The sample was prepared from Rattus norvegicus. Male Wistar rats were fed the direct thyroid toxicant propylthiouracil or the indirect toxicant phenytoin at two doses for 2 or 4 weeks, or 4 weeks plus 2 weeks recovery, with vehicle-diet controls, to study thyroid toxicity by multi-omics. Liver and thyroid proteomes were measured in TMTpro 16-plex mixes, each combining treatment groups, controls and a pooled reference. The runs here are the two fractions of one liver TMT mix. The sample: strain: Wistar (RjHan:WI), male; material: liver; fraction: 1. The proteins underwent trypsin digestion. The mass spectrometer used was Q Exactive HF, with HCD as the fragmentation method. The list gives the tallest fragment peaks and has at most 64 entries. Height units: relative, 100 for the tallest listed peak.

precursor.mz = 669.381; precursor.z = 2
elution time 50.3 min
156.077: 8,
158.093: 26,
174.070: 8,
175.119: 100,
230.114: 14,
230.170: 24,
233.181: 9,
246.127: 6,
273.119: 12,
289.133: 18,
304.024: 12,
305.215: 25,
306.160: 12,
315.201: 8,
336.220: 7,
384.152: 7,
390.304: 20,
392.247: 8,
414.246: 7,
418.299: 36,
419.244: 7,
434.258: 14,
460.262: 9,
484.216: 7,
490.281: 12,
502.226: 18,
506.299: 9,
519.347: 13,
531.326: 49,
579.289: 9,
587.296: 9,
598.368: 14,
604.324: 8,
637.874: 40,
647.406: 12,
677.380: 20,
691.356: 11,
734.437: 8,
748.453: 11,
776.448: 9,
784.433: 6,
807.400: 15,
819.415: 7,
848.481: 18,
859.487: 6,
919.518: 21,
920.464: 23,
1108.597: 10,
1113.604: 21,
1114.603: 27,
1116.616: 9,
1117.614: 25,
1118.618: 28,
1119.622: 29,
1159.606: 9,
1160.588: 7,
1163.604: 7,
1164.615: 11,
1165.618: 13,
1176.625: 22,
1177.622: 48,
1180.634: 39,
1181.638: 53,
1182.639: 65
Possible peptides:
* (+304.21)-ITQSNAIMR (0.99)
Modified residues: a TMTpro tag on the N-terminus; Formula: C50[13C]7H101N15[15N]2O17S; Bond coverage: 8 of 8; Residues whose order the peaks leave open: none
Labelled peaks:
156.077: 8 (unassigned),
158.093: 26 (y1-NH3),
174.070: 8 (unassigned),
175.119: 100 (y1),
230.114: 14 (unassigned),
230.170: 24 (unassigned),
233.181: 9 (unassigned),
246.127: 6 (unassigned),
273.119: 12 (int. SNA),
289.133: 18 (y2-NH3),
304.024: 12 (unassigned),
305.215: 25 (cleaved tag),
306.160: 12 (y2),
315.201: 8 (unassigned),
336.220: 7 (unassigned),
384.152: 7 (unassigned),
390.304: 20 (a1),
392.247: 8 (unassigned),
414.246: 7 (unassigned),
418.299: 36 (b1),
419.244: 7 (y3),
434.258: 14 (unassigned),
460.262: 9 (unassigned),
484.216: 7 (unassigned),
490.281: 12 (y4),
502.226: 18 (unassigned),
506.299: 9 (unassigned),
519.347: 13 (b2),
531.326: 49 (unassigned),
579.289: 9 (unassigned),
587.296: 9 (y5-NH3),
598.368: 14 (unassigned),
604.324: 8 (y5),
637.874: 40 (unassigned),
647.406: 12 (b3),
677.380: 20 (unassigned),
691.356: 11 (y6),
734.437: 8 (b4),
748.453: 11 (unassigned),
776.448: 9 (unassigned),
784.433: 6 (unassigned),
807.400: 15 (unassigned),
819.415: 7 (y7),
848.481: 18 (b5),
859.487: 6 (unassigned),
919.518: 21 (b6),
920.464: 23 (y8),
1108.597: 10 (unassigned),
1113.604: 21 (unassigned),
1114.603: 27 (unassigned),
1116.616: 9 (unassigned),
1117.614: 25 (unassigned),
1118.618: 28 (unassigned),
1119.622: 29 (unassigned),
1159.606: 9 (unassigned),
1160.588: 7 (unassigned),
1163.604: 7 (unassigned),
1164.615: 11 (unassigned),
1165.618: 13 (unassigned),
1176.625: 22 (unassigned),
1177.622: 48 (unassigned),
1180.634: 39 (unassigned),
1181.638: 53 (unassigned),
1182.639: 65 (unassigned)